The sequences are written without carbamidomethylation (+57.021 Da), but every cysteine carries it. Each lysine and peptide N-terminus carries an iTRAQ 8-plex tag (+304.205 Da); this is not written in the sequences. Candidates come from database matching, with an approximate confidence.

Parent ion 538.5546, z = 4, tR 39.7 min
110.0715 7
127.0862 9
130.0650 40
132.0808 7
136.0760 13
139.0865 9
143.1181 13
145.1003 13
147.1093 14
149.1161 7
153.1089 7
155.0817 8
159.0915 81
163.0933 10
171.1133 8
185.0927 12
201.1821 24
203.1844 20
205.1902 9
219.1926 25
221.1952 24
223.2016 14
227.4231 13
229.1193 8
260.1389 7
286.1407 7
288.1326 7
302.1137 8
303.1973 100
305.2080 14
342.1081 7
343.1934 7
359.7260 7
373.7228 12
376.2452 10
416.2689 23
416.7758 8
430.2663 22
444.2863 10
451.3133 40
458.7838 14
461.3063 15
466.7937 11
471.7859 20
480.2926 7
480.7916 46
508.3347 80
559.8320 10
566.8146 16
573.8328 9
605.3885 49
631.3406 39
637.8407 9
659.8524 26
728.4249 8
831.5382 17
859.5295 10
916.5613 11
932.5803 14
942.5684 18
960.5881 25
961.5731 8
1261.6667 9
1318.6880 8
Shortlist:
1) RPTSITWDGLDPGK: 0.99
Modified residues: only the fixed ones
Elemental formula: C82[13C]14H155N25[15N]2O28
Calculated mass: 2150.1945 Da
Error: -2.4 ppm
Explained intensity: 58%
Bond coverage: 10 of 13
Precursor neutral mass: 2150.189 Da
Cleavage: one end was not made by the enzyme
Stretches of unproven order: P2-S4, L10-D11
Fragment assignments: [(451.3133, "y1 +K"), (508.3347, "y2 +G"), (605.3885, "y3 +P"), (303.1973, "y3++"), (461.3063, "b1 +R"), (373.7228, "b4++ +PTS"), (859.5295, "b5 +I"), (430.2663, "b5++"), (480.7916, "b6++ +T"), (573.8328, "b7++ +W"), (1261.6667, "b8 +D"), (631.3406, "b8++"), (1318.6880, "b9 +G"), (659.8524, "b9++"), (637.8407, "y9-H2O++"), (728.4249, "b4-H2O"), (942.5684, "b6-H2O"), (471.7859, "b6-H2O++"), (127.0862, "int. PG-CO"), (143.1181, "int. GL-CO"), (155.0817, "int. PG"), (171.1133, "int. GL"), (260.1389, "int. TW-CO"), (288.1326, "int. TW"), (302.1137, "int. WD"), (159.0915, "imm W"), (305.2080, "whole tag")]

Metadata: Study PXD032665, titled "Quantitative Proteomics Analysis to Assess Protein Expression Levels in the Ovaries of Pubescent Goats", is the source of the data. Organism: Capra hircus. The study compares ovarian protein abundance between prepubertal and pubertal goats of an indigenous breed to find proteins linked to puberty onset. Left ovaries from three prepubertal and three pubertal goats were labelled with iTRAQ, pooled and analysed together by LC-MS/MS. The proteins underwent trypsin digestion. Instrument: Q Exactive HF.